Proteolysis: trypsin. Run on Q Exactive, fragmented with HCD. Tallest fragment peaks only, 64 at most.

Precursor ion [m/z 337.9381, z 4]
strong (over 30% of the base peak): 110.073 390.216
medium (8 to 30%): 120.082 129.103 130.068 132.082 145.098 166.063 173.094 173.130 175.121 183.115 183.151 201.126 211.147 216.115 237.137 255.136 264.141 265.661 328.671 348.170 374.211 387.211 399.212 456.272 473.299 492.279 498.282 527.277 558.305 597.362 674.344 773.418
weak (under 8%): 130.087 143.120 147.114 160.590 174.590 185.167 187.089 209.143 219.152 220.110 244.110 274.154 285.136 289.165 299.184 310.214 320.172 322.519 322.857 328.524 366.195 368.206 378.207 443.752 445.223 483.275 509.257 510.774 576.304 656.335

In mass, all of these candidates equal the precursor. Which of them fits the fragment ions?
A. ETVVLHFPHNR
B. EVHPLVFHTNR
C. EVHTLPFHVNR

B, sequence EVHPLVFHTNR.

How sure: 0.99
Peak identities: imm H = 110.073; y3 = 390.216; imm F = 120.082; b3-H2O = 348.170; y4 2+ = 264.141; y4-H2O 2+ = 255.136; y5-H2O 2+ = 328.671; y1 = 175.121; internal-PL-CO = 183.151; y4 = 527.277; y5 = 674.344; a2 = 201.126; internal-PL = 211.147; internal-VH = 237.137; y8 2+ = 492.279; y6 2+ = 387.211; y6 = 773.418; b5-H2O = 558.305; y9 3+ = 374.211; y8 3+ = 328.524; internal-FH = 285.136; b3-H2O 2+ = 174.590; b4-H2O = 445.223; y4-H2O = 509.257; y2 = 289.165; y8-H2O 2+ = 483.275; internal-PLV = 310.214; y6-H2O 2+ = 378.207; internal-VH-CO = 209.143; y7 2+ = 443.752; y5-H2O = 656.335